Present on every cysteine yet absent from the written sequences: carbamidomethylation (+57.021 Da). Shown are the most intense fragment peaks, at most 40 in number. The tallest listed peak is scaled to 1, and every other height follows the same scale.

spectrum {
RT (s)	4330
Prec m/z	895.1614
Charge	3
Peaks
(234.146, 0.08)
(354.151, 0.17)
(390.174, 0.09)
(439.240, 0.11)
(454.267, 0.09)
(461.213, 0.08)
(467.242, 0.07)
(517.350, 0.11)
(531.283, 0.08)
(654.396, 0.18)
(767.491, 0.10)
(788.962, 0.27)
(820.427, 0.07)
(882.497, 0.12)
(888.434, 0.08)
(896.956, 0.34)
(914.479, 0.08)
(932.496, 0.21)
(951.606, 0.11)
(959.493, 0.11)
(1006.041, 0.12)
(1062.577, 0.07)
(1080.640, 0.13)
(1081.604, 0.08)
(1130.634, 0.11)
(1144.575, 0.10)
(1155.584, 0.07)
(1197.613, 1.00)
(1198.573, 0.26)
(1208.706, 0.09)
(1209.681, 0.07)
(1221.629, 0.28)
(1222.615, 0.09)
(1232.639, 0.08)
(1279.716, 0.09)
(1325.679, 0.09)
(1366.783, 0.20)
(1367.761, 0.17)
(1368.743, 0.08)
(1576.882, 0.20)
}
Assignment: VALEM[Oxidation]LFTGEPISAQEALLHGLLSK
Chance of being right: 99%
Formula: C121H199N29O37S | Backbone bonds with an ion: 12 of 24 | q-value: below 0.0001 | Organism: Homo sapiens | Neutral mass: 2682.462 Da | Order taken from the database: V1-M5, T8-E10, P11-I12, A17-L18, H20-L23, S24-K25
Peak annotations: 234.146 = y2; 654.396 = y6; 767.491 = y7; 951.606 = y9; 1080.640 = y10; 1208.706 = y11; 1279.716 = y12; 1366.783 = y13; 1576.882 = y15; 788.962 = y15++; 932.496 = y18++; 1006.041 = y19++; 1062.577 = y20++; 820.427 = b7

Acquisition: Material from Homo sapiens was analysed. Pediatric focal segmental glomerulosclerosis patients were compared by steroid response to find proteins and pathways linked to steroid resistance. Formalin-fixed paraffin-embedded renal biopsies from steroid-sensitive and steroid-resistant patients were profiled by label-free LC-MS/MS proteomics. Experimental condition: material: kidney biopsy, formalin-fixed paraffin-embedded; clinical group: focal segmental glomerulosclerosis (children). Protease used: trypsin. Instrument and fragmentation method: Q Exactive HF, HCD.